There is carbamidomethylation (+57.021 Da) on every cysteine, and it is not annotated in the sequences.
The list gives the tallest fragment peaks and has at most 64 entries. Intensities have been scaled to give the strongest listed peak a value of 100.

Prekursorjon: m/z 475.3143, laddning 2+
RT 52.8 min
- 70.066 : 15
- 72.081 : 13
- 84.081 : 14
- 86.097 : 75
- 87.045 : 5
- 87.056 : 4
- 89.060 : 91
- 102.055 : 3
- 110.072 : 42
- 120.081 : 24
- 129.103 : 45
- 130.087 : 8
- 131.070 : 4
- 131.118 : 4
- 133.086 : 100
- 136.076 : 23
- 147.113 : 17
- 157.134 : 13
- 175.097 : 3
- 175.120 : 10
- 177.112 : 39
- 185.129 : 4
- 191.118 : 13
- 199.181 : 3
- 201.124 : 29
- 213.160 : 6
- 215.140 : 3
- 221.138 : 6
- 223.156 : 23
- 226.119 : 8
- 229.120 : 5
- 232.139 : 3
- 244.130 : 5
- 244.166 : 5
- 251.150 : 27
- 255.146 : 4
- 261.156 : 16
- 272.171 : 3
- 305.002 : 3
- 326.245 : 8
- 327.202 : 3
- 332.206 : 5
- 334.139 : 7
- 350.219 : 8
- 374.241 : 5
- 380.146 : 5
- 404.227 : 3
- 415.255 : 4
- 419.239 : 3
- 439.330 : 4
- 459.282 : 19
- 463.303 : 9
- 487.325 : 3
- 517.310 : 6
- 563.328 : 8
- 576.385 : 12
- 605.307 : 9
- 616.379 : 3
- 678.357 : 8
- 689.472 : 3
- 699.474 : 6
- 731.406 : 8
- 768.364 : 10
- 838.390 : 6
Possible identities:
#1 HLVILINK	98%
PTMs: none
Chemical formula: C45H80N12O10
Calculated monoisotopic mass: 948.6120 Da
Error: +2.1 ppm
Matched intensity: 40%
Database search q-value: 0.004
Neutral mass: 948.614 Da
Peak identities:
72.081,immonium V
84.081,immonium K-NH3
86.097,immonium L/I
87.056,immonium N
110.072,immonium H
129.103,y1-H2O
130.087,y1-NH3
147.113,y1
223.156,a2
244.130,y2-NH3
244.166,y4++
251.150,b2
261.156,y2
326.245,internal LVI
332.206,b3-H2O
350.219,b3
374.241,y3
439.330,internal LVIL
463.303,b4
487.325,y4
576.385,b5
689.472,b6
699.474,y6

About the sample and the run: The protease here was trypsin. Instrument: Q Exactive HF-X, HCD.